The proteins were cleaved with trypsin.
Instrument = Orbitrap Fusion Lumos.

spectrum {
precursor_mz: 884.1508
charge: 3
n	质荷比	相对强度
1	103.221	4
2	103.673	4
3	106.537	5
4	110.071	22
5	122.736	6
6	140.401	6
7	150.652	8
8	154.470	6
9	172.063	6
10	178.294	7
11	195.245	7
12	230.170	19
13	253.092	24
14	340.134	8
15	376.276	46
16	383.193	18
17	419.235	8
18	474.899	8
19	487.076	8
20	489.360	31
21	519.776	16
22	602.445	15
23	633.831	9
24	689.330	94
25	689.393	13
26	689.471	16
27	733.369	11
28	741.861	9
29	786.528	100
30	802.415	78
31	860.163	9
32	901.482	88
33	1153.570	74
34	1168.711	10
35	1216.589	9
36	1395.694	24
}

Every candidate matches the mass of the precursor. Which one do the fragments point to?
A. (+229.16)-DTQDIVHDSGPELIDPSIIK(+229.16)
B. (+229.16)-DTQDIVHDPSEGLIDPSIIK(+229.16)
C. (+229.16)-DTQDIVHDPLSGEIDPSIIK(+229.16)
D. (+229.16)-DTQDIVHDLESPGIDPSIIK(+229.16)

(+229.16)-DTQDIVHDLESPGIDPSIIK(+229.16), labeled D.

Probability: 99%
Assignments:
mz,ion
110.071,Imm-H
230.170,tag ion
253.092,internal HD
376.276,y1
383.193,internal PGID
489.360,y2
519.776,b7^2
602.445,y3
633.831,b9^2
689.330,b4
689.471,y4
741.861,b11^2
786.528,y5
802.415,b5
901.482,b6
1153.570,b8
1168.711,y9
1395.694,b10